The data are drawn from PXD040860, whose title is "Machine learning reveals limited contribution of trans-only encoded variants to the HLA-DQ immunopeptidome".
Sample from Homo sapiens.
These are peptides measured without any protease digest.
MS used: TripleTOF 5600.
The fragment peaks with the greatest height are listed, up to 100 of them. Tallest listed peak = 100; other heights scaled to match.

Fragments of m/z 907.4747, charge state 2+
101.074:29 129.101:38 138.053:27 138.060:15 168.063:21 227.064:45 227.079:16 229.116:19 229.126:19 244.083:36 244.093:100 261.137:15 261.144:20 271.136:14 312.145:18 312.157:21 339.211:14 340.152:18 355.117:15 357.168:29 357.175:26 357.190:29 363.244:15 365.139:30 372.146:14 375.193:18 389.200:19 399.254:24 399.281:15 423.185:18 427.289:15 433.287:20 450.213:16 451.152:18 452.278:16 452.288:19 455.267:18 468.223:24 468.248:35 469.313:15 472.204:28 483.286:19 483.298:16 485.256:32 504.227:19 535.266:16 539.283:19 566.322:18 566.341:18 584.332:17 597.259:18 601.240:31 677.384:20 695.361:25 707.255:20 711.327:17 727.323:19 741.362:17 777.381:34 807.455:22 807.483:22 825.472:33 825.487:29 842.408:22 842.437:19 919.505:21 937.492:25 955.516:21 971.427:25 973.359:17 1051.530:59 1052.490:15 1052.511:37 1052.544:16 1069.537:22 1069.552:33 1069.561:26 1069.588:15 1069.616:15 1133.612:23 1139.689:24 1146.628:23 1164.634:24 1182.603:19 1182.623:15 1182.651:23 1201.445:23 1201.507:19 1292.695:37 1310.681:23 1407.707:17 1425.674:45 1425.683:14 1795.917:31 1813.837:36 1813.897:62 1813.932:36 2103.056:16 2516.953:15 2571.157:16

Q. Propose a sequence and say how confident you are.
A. {"QVKIDQIEDLQDQLE": 0.90}

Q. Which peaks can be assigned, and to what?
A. 1813.897 [precursor], 1051.530 [b9-18], 1292.695 [b11-18], 1052.511 [b9-17], 777.381 [b13^2], 1069.552 [b9], 825.487 [b7], 472.204 [internal-DLQD], 357.175 [internal-IDQ], 695.361 [b6-17], 971.427 [y8-18], 937.492 [b8-17], 1164.634 [b10-18], 1310.681 [b11], 807.483 [b7-18], 261.144 [y2], 452.288 [b4-17], 389.200 [y3], 504.227 [y4], 566.322 [b5-18], 1407.707 [b12-18], 584.332 [b5], 535.266 [b9^2], 469.313 [b4], 1182.623 [b10], 372.146 [internal-QDQ]

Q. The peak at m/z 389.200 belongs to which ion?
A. The peak at m/z 389.200 belongs to y3, i.e. the last 3 residues (QLE), charge 1+.